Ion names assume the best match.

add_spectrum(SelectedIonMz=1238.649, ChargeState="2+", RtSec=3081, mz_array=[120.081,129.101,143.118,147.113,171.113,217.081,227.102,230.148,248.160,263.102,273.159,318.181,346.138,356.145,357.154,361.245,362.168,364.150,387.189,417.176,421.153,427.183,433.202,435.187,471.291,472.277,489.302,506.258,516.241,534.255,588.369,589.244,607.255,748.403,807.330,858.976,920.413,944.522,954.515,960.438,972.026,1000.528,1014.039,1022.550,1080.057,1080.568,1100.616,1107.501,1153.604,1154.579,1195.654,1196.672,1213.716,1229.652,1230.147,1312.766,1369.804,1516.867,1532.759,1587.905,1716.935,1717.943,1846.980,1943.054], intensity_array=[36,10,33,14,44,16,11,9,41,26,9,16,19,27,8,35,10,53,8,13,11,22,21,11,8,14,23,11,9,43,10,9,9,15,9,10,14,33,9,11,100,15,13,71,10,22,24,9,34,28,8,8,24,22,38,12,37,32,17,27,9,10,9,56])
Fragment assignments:
m/z 147.11: y1
m/z 248.16: y2
m/z 361.25: y3
m/z 489.30: y4
m/z 588.37: y5
m/z 748.40: y6
m/z 944.52: y8
m/z 1100.62: y9
m/z 1213.72: y10
m/z 1312.77: y11
m/z 1369.80: y12
m/z 1516.87: y13
m/z 1587.91: y14
m/z 1716.94: y15
m/z 858.98: y15^2
m/z 1943.05: y17
m/z 972.03: y17^2
m/z 1022.55: y18^2
m/z 1080.06: y19^2
m/z 1153.60: y20^2
m/z 171.11: b2
m/z 318.18: b3
m/z 534.26: b5
m/z 960.44: b9
m/z 1107.50: b10
m/z 129.10: y1-H2O
m/z 230.15: y2-H2O
m/z 471.29: y4-H2O
m/z 472.28: y4-NH3
m/z 1196.67: y10-NH3
m/z 1014.04: y18-NH3^2
m/z 516.24: b5-H2O
m/z 143.12: a2
m/z 506.26: a5
m/z 1229.65: p-H2O^2
m/z 1230.15: p-NH3^2
m/z 217.08: internal DT
m/z 227.10: internal PE
m/z 263.10: internal FD
m/z 346.14: internal FDT-H2O
m/z 356.15: internal PEE
m/z 362.17: internal VFD
m/z 364.15: internal FDT
m/z 427.18: internal PEEA
m/z 120.08: immonium F
m/z 1080.57: y19^2+i
m/z 1717.94: y15+i
Top candidate: AVFDTPEEAFGVLRPVC[Carbamidomethyl]VQLTK
Estimated probability: 0.99
PTMs: carbamidomethylation on C17; Formula: C112H178N28O33S; Share of listed intensity explained: 85%; Measured neutral mass: 2475.283 Da

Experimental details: Sample conditions: run type: standard. Which fragmentation method? HCD. These are synthetic peptides, not a digest.